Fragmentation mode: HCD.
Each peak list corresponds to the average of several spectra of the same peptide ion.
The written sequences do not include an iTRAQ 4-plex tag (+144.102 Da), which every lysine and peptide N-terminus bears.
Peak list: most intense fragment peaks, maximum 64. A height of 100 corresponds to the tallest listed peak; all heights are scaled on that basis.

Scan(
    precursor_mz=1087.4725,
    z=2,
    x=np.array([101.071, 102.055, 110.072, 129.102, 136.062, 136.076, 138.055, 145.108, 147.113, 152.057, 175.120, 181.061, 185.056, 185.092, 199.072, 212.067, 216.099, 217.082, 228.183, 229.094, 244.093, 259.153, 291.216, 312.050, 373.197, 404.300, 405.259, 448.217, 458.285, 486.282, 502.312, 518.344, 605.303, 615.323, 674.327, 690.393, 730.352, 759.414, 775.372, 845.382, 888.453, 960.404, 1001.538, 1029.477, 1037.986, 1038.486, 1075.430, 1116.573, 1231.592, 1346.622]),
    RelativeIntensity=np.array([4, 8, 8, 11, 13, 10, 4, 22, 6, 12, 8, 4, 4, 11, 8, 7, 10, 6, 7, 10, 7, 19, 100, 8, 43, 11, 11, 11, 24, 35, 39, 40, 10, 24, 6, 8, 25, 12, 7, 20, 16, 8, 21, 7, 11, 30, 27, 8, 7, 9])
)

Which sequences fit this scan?
1. NNIEDDDDIES[Phospho]GDNIK [almost certain, 99%]

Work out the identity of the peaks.
y1	291.216
b2	373.197
y3	518.344
b3	486.282
p-H3PO4²⁺	1038.486
b8	1075.430
b5	730.352
a3	458.285
b4	615.323
whole tag	145.108
y8-H3PO4	1001.538
b6	845.382
b1	259.153
y7-H3PO4	888.453
y6-H3PO4	759.414
y2	404.300
y11-H3PO4	1346.622
b7	960.404
y9-H3PO4	1116.573
immonium E	102.055
y5	690.393
y10-H3PO4	1231.592

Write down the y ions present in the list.
y1, y2, y3 and y5.

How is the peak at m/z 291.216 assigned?
Ion y1 is the peak at m/z 291.216: the last residue (K), charge 1+.

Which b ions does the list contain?
b1, b2, b3, b4, b5, b6, b7 and b8.